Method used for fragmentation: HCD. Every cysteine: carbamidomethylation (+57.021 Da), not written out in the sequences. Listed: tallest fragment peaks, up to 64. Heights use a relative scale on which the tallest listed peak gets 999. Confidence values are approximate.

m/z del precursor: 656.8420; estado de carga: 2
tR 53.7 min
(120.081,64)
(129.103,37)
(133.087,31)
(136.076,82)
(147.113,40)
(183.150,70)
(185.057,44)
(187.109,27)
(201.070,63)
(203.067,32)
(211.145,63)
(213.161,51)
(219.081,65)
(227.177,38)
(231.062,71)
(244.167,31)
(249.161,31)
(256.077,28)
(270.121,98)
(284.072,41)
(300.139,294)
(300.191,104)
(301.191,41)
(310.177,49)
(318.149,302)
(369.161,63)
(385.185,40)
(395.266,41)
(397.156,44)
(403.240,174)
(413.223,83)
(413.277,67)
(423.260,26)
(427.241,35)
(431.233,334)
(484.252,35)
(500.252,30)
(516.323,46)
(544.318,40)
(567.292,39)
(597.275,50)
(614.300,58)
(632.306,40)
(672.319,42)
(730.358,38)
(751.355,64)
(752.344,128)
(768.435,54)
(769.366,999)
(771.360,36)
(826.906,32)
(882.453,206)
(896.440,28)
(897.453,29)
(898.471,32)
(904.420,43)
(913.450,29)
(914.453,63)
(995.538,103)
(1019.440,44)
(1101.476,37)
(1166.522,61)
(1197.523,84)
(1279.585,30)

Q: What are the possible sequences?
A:
* MSVIIPGMTLNH, very high

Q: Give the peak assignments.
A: y(2) = 270.121, y(4) = 484.252, y(6) = 672.319, y(7) = 769.366, y(7)++ = 385.185, y(8) = 882.453, y(9) = 995.538, b(2) = 219.081, b(3) = 318.149, b(4) = 431.233, b(5) = 544.318, y(7)-H2O = 751.355, y(7)-NH3 = 752.344, b(2)-H2O = 201.070, b(3)-H2O = 300.139, b(4)-H2O = 413.223, a(4) = 403.240, a(5) = 516.323, int(IP-CO) = 183.150, int(SV) = 187.109, int(IP) = 211.145, int(VI) = 213.161, int(II) = 227.177, int(SVI) = 300.191, int(SVII) = 413.277, int(PGMTL) = 500.252, int(PGMTLN) = 614.300

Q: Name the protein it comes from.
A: Tubby-related protein 3 (TULP3, O75386), residues 321 to 332.

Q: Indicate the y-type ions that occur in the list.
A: y2, y4, y6, y7, y8 and y9.

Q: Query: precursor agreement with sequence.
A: Calculation gives m/z 656.8412, hence an error of +1.2 ppm.